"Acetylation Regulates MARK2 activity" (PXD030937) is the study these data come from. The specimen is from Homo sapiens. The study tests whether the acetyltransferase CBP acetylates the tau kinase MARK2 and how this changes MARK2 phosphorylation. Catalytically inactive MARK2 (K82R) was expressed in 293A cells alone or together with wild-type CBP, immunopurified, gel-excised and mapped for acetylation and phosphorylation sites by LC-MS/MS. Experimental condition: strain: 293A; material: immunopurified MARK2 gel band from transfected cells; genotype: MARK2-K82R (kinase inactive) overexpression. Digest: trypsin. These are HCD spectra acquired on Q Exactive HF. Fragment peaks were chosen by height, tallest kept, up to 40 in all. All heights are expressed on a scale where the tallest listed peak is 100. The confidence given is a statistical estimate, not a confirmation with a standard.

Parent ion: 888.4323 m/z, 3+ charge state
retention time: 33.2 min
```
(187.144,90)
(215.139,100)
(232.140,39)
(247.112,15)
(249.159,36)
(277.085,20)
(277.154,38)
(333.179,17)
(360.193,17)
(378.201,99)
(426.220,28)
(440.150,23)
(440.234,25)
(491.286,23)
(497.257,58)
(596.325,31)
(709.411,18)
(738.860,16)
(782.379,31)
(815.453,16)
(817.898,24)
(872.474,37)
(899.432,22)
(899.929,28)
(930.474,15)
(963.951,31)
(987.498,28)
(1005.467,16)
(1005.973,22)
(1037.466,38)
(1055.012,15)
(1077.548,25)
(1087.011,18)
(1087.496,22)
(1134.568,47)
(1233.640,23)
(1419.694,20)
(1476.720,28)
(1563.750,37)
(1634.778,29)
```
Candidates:
  TLYLVM(ox)EYASGGEVFDYLVAH(cam)GR (prob. 0.75)
  something unlisted (prob. 0.25)
Measured neutral mass: 2662.275 Da
Peak identities: 187.144: a2; 215.139: b2; 232.140: y2; 247.112: internal-VM(ox); 249.159: internal-LY-CO; 277.085: internal-M(ox)E; 277.154: internal-LY; 360.193: b3-H2O; 378.201: b3; 426.220: y3; 440.150: internal-M(ox)EY; 491.286: b4; 497.257: y4; 596.325: y5; 709.411: y6; 738.860: y13++; 782.379: y14++; 817.898: y15++; 872.474: y7; 899.432: y16++; 899.929: y16++ M+1; 963.951: y17++; 987.498: y8; 1005.467: y18-CH4SO++; 1005.973: y18-CH4SO++ M+1; 1037.466: y18++; 1087.011: y19++; 1134.568: y9; 1233.640: y10; 1419.694: y12; 1476.720: y13; 1563.750: y14; 1634.778: y15